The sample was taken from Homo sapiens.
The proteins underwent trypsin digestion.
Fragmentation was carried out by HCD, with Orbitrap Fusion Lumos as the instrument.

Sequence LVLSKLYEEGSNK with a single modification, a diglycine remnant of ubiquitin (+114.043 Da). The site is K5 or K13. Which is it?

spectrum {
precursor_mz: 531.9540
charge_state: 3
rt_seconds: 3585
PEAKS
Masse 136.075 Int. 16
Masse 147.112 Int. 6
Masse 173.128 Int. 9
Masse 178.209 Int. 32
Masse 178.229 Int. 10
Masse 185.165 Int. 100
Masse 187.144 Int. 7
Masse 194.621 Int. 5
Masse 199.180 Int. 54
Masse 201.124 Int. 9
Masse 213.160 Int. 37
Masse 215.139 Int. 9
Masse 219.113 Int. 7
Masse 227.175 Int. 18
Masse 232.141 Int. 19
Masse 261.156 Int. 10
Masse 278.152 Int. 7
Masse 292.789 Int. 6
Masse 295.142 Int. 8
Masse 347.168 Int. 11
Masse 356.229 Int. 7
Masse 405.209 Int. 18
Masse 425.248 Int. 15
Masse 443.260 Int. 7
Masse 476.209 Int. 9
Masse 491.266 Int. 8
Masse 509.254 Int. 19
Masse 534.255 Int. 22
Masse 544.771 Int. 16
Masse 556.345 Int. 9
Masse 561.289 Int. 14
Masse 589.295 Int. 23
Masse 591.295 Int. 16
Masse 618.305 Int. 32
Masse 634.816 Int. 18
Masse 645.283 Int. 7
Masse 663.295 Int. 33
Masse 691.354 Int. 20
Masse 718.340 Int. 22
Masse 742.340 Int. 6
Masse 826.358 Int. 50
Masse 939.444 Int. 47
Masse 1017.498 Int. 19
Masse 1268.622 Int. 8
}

K5 carries the modification: LVLSK[GG]LYEEGSNK. The site that agrees with y6 at 663.295, y7 at 826.358 and y8 at 939.444 is K5 and not K13.

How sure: 99%
Assigned peaks: 136.075 is imm Y, 147.112 is y1, 173.128 is int. LS-28, 185.165 is a2, 201.124 is int. LS, 213.160 is b2, 261.156 is y2, 356.229 is int. K[GG]L, 405.209 is y4, 443.260 is int. LSK[GG], 534.255 is y5, 556.345 is int. LSK[GG]L, 591.295 is y9^2, 634.816 is y10^2, 645.283 is y6-18, 663.295 is y6, 691.354 is y11^2, 826.358 is y7, 939.444 is y8, 1268.622 is y10